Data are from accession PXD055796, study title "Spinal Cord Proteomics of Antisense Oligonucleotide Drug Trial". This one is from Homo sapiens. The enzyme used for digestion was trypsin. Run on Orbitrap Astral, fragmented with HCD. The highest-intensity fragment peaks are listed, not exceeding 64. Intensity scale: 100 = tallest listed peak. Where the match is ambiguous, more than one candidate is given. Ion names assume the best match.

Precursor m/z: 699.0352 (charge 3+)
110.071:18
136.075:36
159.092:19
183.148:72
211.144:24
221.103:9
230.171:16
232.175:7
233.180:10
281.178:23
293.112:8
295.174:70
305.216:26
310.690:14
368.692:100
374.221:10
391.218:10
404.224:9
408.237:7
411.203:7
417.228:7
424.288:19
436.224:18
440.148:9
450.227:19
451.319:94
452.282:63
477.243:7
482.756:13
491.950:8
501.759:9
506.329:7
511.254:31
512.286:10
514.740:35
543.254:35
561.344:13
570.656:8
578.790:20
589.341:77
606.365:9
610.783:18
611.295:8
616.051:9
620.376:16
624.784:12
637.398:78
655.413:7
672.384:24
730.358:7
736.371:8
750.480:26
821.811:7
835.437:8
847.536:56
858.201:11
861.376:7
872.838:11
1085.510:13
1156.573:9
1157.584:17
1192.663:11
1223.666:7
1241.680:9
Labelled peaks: 451.319 (y_1 +K[TMTpro]); 637.398 (y_2 +W); 750.480 (y_3 +L); 847.536 (y_4 +P); 452.282 (b_1 +[TMTpro]-F); 589.341 (b_2 +H); 295.174 (b_2++); 736.371 (b_3 +M[Oxidation]); 368.692 (b_3++); 450.227 (b_4++ +Y); 514.740 (b_5++ +E); 1085.510 (b_6 +G); 543.254 (b_6++); 624.784 (b_7++ +Y); 620.376 (y_2-NH3); 310.690 (y_2-NH3++); 835.437 (b_4-CH4SO); 424.288 (a_1); 561.344 (a_2); 183.148 (internal PL-CO); 211.144 (internal PL); 293.112 (internal YE); 440.148 (internal M[Oxidation]YE); 110.071 (Imm-H); 136.075 (Imm-Y); 159.092 (Imm-W); 305.216 (whole tag)
Candidate: [TMTpro]-FHM[Oxidation]YEGYPLWK[TMTpro] [0.99]
Molecular formula: C89[13C]14H145N17[15N]4O23S
Calculated monoisotopic mass: 2094.0894 Da
Precursor error: -2.7 ppm
Intensity explained: 70%
Backbone bonds with an ion: 10 of 10
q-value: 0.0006
Protein match: Purine nucleoside phosphorylase (PNP, P00491)
Protein positions: 85-95
Measured neutral mass: 2094.084 Da
Order taken from the database: none